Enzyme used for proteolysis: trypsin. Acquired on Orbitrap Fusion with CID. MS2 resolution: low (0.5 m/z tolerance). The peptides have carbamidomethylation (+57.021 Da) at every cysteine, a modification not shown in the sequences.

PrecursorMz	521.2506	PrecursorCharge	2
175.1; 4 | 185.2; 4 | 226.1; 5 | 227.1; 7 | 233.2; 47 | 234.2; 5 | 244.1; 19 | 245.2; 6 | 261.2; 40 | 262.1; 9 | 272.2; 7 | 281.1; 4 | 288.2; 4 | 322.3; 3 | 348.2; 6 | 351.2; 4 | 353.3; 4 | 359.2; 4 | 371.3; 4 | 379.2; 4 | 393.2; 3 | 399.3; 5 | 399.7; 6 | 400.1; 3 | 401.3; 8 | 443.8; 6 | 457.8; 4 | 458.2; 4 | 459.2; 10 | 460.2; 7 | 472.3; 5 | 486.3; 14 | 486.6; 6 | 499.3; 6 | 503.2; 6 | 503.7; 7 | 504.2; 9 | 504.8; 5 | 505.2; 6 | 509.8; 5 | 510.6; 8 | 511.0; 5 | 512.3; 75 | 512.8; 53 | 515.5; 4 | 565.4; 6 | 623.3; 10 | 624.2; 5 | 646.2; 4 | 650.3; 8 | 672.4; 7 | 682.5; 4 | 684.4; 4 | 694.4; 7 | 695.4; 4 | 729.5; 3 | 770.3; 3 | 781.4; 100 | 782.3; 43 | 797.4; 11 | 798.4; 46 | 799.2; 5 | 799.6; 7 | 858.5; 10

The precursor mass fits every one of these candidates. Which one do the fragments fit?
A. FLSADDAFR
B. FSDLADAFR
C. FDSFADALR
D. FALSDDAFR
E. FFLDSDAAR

A = FLSADDAFR.

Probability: 98%
Peak annotations: {"y1": 175.1, "y2": 322.3, "y3": 393.2, "y5": 623.3, "y6": 694.4, "y7": 781.4, "b2": 261.2, "b3": 348.2, "b2-NH3": 244.1, "b4-H2O": 401.3, "a2": 233.2, "precursor-H2O²⁺": 512.3, "y6 M+1": 695.4, "y7 M+1": 782.3}